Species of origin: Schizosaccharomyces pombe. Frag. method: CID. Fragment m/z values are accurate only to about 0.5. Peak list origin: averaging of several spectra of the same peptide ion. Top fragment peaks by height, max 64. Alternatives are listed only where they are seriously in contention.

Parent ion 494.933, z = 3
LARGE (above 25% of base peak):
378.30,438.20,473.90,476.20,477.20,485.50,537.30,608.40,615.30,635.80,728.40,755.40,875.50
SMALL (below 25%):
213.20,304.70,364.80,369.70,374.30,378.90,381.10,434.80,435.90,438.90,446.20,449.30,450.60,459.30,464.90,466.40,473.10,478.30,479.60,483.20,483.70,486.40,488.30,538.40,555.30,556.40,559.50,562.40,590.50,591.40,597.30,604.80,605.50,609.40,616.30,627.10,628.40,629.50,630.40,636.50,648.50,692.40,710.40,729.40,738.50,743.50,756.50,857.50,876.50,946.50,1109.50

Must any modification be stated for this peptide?
No.

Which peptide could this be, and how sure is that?
VLGTDELFAYVQK - confident, 99%

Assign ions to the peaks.
213.20 b2, 304.70 y5++, 364.80 b7++, 374.30 y3, 378.30 y6++, 434.80 y7++, 438.20 b8++, 464.90 b9-H2O++, 473.90 b9++, 537.30 y4, 538.40 y4 iso1, 555.30 b10++, 590.50 y5-H2O, 597.30 b6-H2O, 604.80 b11++, 608.40 y5, 609.40 y5 iso1, 615.30 b6, 616.30 b6 iso1, 635.80 y11++, 692.40 y12++, 710.40 b7-H2O, 728.40 b7, 729.40 b7 iso1, 755.40 y6, 756.50 y6 iso1, 857.50 b8-H2O, 875.50 b8, 876.50 b8 iso1, 946.50 b9, 1109.50 b10

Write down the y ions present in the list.
y3, y4, y5, y6, y7, y11 and y12.

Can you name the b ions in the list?
b2, b6, b7, b8, b9, b10 and b11.